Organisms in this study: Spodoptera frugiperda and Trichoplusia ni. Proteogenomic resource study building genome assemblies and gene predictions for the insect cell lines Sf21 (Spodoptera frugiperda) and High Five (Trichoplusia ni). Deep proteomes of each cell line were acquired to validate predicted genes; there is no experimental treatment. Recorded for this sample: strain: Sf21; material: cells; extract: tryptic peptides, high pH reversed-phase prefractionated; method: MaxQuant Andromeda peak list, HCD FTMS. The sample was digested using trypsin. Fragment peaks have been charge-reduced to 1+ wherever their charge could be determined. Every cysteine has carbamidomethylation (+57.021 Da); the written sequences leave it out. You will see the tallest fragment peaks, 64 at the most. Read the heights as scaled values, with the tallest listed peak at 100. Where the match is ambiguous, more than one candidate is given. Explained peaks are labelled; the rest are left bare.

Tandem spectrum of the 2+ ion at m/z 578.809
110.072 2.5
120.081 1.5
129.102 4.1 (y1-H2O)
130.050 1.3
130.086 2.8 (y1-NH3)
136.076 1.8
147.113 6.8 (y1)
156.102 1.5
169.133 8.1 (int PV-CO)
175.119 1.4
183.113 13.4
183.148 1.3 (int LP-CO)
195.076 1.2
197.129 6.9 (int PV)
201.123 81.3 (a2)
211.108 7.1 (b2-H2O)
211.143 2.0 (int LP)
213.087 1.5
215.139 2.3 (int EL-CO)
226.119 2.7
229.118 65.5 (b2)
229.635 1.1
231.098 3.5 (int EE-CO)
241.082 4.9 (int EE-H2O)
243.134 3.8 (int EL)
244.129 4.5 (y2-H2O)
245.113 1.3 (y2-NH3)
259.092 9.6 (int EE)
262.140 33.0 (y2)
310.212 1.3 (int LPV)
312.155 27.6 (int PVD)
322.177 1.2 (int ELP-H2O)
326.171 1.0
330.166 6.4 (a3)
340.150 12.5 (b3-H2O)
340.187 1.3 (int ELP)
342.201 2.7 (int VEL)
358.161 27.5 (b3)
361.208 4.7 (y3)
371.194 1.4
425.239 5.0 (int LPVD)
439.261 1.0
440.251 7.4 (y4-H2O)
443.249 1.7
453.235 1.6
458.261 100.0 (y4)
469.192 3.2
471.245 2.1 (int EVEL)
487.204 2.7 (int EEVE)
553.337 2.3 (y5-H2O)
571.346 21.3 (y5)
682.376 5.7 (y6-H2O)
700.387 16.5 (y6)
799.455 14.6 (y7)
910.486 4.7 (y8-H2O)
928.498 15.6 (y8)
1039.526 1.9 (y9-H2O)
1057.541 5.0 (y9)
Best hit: VEEVELPVDK
Estimated probability: 99%
Chemical formula: C51H85N11O19; Calculated monoisotopic mass: 1155.6023 Da; Backbone bonds with an ion: 9 of 9; Precursor neutral mass: 1155.603 Da; Residues whose order the peaks leave open: none